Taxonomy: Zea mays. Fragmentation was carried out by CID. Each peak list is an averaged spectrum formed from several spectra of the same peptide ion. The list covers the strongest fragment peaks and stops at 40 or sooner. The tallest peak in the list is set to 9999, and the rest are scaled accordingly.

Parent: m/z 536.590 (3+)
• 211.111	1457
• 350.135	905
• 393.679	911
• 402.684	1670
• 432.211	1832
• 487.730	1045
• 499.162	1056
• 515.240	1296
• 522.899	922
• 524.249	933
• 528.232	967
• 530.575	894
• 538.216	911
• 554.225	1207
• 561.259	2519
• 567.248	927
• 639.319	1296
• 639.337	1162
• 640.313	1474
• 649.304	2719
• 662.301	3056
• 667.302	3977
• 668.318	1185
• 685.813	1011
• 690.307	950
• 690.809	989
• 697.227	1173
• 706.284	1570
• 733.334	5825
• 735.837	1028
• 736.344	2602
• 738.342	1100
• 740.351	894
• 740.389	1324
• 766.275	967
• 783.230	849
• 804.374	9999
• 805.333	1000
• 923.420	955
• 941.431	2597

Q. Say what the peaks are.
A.
* 432.211 = y3 +EQR
* 561.259 = y4 +E
* 662.301 = y5 +T
* 733.334 = y6 +A
* 941.431 = y8 +HA
* 735.837 = y12++
* 554.225 = b4
* 667.302 = b5 +L
* 804.374 = b6 +H
* 402.684 = b6++
* 524.249 = b9++ +AAT
* 923.420 = y8-H2O
* 350.135 = b3-H2O
* 649.304 = b5-H2O
* 393.679 = b6-H2O++
* 515.240 = b9-H2O++
* 211.111 = a2
* 639.319 = a5
* 530.575 = p-H2O+++

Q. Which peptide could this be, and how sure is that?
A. HTEWLHAATEEQR (99%)

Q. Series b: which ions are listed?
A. b4, b5, b6 and b9.

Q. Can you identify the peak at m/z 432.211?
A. m/z 432.211 is labelled y3, which refers to the last 3 residues (EQR), charge 1+.